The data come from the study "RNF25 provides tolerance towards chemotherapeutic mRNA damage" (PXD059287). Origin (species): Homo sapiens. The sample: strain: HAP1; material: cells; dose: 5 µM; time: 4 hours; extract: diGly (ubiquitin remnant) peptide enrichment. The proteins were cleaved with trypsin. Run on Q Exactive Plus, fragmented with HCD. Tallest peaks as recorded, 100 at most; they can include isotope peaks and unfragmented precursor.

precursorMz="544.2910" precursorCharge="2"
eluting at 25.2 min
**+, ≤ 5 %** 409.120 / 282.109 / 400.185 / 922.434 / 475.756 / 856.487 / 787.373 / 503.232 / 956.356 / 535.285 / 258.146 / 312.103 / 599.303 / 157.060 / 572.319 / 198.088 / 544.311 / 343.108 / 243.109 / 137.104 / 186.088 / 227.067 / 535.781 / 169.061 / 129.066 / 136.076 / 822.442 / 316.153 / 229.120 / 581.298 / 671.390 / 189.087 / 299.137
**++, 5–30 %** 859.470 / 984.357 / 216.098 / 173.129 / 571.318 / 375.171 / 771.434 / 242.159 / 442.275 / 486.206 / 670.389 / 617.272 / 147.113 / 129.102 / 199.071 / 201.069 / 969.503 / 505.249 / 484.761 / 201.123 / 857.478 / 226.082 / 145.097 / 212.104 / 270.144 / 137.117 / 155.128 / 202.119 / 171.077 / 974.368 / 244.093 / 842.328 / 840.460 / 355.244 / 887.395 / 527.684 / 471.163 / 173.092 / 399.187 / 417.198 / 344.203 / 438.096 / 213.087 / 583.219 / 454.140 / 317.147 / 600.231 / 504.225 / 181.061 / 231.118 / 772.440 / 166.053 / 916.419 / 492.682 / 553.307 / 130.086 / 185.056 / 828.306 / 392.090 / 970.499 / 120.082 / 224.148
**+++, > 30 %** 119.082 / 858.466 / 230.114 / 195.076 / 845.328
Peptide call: TQSTVESLSK[Label:13C(6)15N(2)] (confident, 99%)
Mods: a heavy SILAC label on K10 | Molecular formula: C38[13C]6H78N10[15N]2O19 | Calculated mass: 1086.5648 Da | Mass error: +2.4 ppm | Share of listed intensity explained: 40% | Cleavages seen: 8 of 9 | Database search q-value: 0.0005
Matched peaks:
155.128 y_1+
242.159 y_2+
355.244 y_3+
442.275 y_4+
571.318 y_5+
670.389 y_6+
771.434 y_7+
858.466 y_8+
230.114 b_2+
317.147 b_3+
137.117 y_1-H2O+
224.148 y_2-H2O+
553.307 y_5-H2O+
840.460 y_8-H2O+
969.503 y_9-NH3+
484.761 y_9-H2O++
212.104 b_2-H2O+
213.087 b_2-NH3+
299.137 b_3-H2O+
400.185 b_4-H2O+
916.419 b_9-NH3+
202.119 a_2+
535.285 prec-H2O++
316.153 internal VES
417.198 internal STVE
231.118 b_2+ iso1
572.319 y_5+ iso1
671.390 y_6+ iso1
772.440 y_7+ iso1
859.470 y_8+ iso1
970.499 y_9-NH3+ iso1